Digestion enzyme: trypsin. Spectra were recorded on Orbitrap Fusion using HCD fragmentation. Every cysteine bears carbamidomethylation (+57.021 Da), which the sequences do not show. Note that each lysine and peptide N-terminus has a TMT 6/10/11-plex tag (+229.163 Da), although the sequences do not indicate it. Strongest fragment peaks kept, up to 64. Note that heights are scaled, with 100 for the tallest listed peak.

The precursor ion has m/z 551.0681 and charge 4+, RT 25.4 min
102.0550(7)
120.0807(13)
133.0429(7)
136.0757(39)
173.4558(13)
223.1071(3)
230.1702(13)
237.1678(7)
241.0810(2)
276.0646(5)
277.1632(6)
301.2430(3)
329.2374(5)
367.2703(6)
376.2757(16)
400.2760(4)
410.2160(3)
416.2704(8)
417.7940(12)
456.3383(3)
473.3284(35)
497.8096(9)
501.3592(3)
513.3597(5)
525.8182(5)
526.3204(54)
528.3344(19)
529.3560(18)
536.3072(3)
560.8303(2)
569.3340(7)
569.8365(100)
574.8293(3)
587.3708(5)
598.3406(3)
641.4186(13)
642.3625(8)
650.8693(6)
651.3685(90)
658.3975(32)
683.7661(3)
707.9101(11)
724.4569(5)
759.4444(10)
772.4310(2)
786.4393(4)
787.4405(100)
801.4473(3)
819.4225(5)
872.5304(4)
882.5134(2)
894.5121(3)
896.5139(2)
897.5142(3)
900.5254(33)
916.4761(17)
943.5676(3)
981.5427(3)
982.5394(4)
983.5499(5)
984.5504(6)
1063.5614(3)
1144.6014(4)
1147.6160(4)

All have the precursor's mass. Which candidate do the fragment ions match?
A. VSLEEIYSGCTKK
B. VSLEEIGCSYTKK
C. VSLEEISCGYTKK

A, namely VSLEEIYSGCTKK. b and y ions matched to peaks: 15 for A, 12 for B and 12 for C.

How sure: 99%
Peak labels: 102.0550 E immonium, 133.0429 C(cam) immonium, 136.0757 Y immonium, 230.1702 cleaved tag, 301.2430 a1, 329.2374 b1, 367.2703 y2(2+), 376.2757 y1, 416.2704 b2, 417.7940 y3(2+), 497.8096 y4(2+), 501.3592 a3, 526.3204 y5(2+), 529.3560 b3, 560.8303 y6-18(2+), 569.8365 y6(2+), 642.3625 y7-18(2+), 651.3685 y7(2+), 658.3975 b4, 707.9101 y8(2+), 759.4444 a5, 772.4310 y9(2+), 787.4405 b5, 872.5304 a6, 882.5134 b6-18, 900.5254 b6